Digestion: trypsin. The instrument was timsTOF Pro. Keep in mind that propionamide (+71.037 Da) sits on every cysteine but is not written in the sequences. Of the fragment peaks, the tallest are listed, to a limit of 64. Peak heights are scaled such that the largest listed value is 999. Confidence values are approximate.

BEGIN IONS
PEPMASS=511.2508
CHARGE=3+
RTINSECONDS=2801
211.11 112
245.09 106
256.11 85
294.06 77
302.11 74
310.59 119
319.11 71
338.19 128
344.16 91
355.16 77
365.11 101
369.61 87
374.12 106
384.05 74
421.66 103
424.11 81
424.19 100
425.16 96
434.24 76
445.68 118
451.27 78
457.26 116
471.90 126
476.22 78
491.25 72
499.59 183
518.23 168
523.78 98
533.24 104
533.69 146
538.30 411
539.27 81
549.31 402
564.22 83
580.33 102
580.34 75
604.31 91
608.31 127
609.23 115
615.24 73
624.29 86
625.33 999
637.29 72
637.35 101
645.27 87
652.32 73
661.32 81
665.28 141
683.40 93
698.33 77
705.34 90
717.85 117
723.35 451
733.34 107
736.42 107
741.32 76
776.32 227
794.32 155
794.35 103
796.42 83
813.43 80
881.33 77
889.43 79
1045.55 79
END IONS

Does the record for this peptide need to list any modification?
No reportable modification.

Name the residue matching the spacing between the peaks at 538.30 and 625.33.
The gap amounts to 87.03; the matching residue is serine (S) at residue mass 87.03.

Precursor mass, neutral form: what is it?
Taking the proton mass 1.00728 off the m/z and then multiplying by 3 gives 1530.731 Da.

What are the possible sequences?
EKYDEEISSLYR
Estimated probability: 99%

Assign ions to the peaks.
625.33 y5 | 538.30 y4 | 776.32 b6-H2O | 518.23 b4-H2O | 794.32 b6 | 665.28 b5 | 338.19 y2 | 608.31 y5-NH3 | 211.11 b3 2+ | 374.12 internal-DEE | 451.27 y3 | 434.24 y7 2+ | 637.29 a5

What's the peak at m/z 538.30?
The annotation at m/z 538.30 is y4, which stands for the last 4 residues (SLYR), charge 1+.

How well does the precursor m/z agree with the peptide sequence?
The calculated m/z comes out at 511.2473, for an error of +6.8 ppm.